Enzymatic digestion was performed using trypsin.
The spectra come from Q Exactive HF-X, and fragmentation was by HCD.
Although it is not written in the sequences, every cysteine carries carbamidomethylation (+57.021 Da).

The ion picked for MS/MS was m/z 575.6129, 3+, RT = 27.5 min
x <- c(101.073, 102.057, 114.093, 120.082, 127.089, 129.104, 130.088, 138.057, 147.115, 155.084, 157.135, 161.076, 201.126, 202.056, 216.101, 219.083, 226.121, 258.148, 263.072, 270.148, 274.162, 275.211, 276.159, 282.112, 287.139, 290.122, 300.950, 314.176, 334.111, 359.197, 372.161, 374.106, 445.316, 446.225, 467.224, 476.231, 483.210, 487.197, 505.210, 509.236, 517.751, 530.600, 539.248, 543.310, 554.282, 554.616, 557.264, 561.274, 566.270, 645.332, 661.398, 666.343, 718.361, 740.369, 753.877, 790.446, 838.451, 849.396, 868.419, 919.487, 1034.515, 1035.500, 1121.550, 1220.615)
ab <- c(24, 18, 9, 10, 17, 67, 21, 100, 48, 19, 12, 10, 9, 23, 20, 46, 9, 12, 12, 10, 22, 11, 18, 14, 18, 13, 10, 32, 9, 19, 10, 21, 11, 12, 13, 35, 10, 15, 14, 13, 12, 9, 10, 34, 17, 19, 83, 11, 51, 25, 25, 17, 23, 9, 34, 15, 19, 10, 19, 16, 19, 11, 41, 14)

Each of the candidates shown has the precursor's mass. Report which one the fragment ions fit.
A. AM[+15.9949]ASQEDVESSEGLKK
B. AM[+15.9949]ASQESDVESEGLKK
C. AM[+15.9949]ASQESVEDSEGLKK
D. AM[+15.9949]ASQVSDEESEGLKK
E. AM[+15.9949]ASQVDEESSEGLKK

Result: D, AM[+15.9949]ASQVSDEESEGLKK.

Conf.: 0.99
Peak labels:
imm(Q) 101.073
imm(E) 102.057
y1-H2O 129.104
y1-NH3 130.088
y1 147.115
b2-CH4SO 155.084
b2 219.083
b3-CH4SO 226.121
y2 275.211
int ASQ 287.139
b3 290.122
y4 445.316
b5-H2O 487.197
b5 505.210
precursor-CH4SO+++ 554.282
precursor-CH4SO+++ M+1 554.616
y10++ 561.274
y6 661.398
y13++ 718.361
y14++ 753.877
y7 790.446
y8 919.487
y9 1034.515
y10 1121.550
y11 1220.615